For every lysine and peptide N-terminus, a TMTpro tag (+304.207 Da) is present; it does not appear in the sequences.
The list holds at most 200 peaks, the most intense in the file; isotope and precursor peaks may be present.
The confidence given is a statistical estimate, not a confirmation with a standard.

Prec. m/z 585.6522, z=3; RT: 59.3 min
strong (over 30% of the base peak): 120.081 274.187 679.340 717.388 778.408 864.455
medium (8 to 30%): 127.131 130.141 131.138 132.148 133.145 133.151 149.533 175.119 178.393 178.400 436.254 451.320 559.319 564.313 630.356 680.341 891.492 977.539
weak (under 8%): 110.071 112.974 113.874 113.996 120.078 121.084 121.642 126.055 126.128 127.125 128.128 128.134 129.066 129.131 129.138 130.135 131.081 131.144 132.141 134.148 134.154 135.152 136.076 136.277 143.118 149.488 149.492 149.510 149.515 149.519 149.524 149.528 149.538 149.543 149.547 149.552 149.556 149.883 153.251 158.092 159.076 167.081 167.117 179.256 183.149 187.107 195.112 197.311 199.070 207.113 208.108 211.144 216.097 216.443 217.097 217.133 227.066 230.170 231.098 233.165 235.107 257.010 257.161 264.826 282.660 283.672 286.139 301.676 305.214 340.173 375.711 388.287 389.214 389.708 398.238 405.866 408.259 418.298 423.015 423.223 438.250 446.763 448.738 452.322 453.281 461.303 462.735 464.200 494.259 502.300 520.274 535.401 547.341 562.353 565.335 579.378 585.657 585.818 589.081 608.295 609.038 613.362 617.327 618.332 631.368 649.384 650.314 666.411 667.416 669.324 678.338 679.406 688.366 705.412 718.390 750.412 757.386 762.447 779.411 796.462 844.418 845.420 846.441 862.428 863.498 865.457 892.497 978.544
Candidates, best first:
- MQDVLFSAGIDVR [0.99]
Molecular formula: C71[13C]7H128N18[15N]2O23S
Theoretical neutral mass: 1753.9357 Da
Mass error: -0.6 ppm
Explained intensity: 69%
Protein match: Transcription initiation factor TFIID subunit 4 (TAF4, P50105)
Position in protein: 144-156
Taxon: Saccharomyces cerevisiae
Order taken from the database: none
Peak assignments: 175.119 y1; 274.187 y2; 389.214 y3; 195.112 y3^2+; 502.300 y4; 559.319 y5; 630.356 y6; 717.388 y7; 864.455 y8; 977.539 y9; 436.254 b1; 564.313 b2; 679.340 b3; 778.408 b4; 891.492 b5; 158.092 y1-NH3; 257.161 y2-NH3; 846.441 y8-H2O; 408.259 a1; 750.412 a4; 863.498 a5; 129.066 AG internal; 131.081 SA-CO internal; 159.076 SA internal; 207.113 FS-CO internal; 216.097 SAG internal; 217.097 FS-H2O internal; 235.107 FS internal; 286.139 GID internal; 120.081 imm(F); 305.214 tag ion; 126.128 reporter; 127.125 reporter; 127.131 reporter; 128.128 reporter; 128.134 reporter; 129.131 reporter; 129.138 reporter; 130.135 reporter; 130.141 reporter; 131.138 reporter; 131.144 reporter; 132.141 reporter; 132.148 reporter; 133.145 reporter; 133.151 reporter; 134.148 reporter; 134.154 reporter; 135.152 reporter; 121.084 imm(F) 13C; 680.341 b3 13C; 718.390 y7 13C; 779.411 b4 13C; 865.457 y8 13C; 892.497 b5 13C; 978.544 y9 13C

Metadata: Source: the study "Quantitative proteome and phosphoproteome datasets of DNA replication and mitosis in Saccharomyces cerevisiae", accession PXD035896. Organism(s): Saccharomyces cerevisiae. Sample conditions: strain: W303; material: cells; genotype: wild type; medium: YEPD (yeast extract, peptone, glucose); method: TMT isobaric labelling. Proteins were subjected to digestion with trypsin. Peptide fragmentation: HCD.